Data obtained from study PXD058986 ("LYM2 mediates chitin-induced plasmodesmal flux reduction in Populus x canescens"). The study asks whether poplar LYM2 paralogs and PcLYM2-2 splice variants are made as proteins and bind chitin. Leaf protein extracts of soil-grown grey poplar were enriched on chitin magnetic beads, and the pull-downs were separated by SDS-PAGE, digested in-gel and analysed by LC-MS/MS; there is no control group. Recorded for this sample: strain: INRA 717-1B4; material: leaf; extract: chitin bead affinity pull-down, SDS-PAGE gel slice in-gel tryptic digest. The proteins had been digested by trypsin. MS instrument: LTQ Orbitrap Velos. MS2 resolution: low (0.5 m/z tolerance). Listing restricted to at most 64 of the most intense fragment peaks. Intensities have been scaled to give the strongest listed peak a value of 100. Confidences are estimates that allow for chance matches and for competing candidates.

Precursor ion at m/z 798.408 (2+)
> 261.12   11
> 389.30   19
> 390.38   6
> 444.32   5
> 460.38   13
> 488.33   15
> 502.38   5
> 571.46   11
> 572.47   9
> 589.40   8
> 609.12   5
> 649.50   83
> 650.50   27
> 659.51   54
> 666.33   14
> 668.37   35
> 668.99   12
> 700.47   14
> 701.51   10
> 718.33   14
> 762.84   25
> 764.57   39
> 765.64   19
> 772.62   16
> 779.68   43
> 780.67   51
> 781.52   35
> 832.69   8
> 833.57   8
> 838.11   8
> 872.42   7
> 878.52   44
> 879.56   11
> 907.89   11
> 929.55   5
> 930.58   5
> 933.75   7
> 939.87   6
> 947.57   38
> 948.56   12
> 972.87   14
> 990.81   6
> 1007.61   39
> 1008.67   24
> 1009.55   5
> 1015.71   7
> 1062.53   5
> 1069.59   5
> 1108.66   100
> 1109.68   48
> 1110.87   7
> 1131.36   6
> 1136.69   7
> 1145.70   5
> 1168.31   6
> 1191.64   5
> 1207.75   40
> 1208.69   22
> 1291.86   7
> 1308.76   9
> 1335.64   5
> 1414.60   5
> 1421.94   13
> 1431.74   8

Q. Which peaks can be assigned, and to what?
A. {"649.50": "y5", "764.57": "y6", "878.52": "y7", "1007.61": "y8", "1108.66": "y9", "1207.75": "y10", "1335.64": "y11", "668.37": "y11²⁺", "389.30": "b3", "488.33": "b4", "589.40": "b5", "947.57": "b8", "1145.70": "b10", "1308.76": "b11", "1421.94": "b12", "1431.74": "y12-NH3", "571.46": "b5-H2O", "700.47": "b6-H2O", "929.55": "b8-H2O", "460.38": "a4", "390.38": "b3 iso1", "650.50": "y5 iso1", "765.64": "y6 iso1", "879.56": "y7 iso1", "948.56": "b8 iso1", "1008.67": "y8 iso1", "1109.68": "y9 iso1", "1208.69": "y10 iso1"}

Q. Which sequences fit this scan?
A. FLQVTENDPTYLR (99%)

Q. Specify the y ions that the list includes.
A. y5, y6, y7, y8, y9, y10 and y11.

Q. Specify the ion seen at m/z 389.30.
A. m/z 389.30 = b3; the first 3 residues (FLQ), charge 1+.